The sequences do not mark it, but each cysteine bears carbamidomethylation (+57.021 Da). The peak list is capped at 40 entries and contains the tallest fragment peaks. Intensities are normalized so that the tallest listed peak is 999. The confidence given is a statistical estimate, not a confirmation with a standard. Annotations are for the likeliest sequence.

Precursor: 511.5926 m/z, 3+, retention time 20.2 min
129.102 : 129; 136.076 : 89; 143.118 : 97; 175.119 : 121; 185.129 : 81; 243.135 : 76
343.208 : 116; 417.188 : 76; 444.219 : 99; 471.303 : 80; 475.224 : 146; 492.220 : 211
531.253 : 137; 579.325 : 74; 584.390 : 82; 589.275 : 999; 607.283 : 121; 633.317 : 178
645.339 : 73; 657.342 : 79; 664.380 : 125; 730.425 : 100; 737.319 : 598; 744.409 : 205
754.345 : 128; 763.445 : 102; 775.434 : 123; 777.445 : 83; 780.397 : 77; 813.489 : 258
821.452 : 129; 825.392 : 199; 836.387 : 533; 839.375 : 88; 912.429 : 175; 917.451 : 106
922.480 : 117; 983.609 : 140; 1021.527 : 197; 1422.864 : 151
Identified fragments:
  492.22 y4
  589.28 y5
  243.14 b2
  657.34 b6
  129.10 y1-H2O
Proposed peptide: IELEATSTVPGQCK (prob. 90%)
Modifications: only the fixed ones | Precursor mass error: +0.5 ppm | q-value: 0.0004 | Taxon: Chlamydomonas reinhardtii | Order taken from the database: I1-E2, L3-T6, S7-V9, G11-K14

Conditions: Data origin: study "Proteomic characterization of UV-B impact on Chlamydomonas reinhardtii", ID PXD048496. Biological source: Chlamydomonas reinhardtii. The sample: material: cells, membrane-enriched pellet; treatment: UV-B; time: 16 h; medium: High Salt Medium. Protease used: trypsin. MS/MS acquired on Q Exactive HF.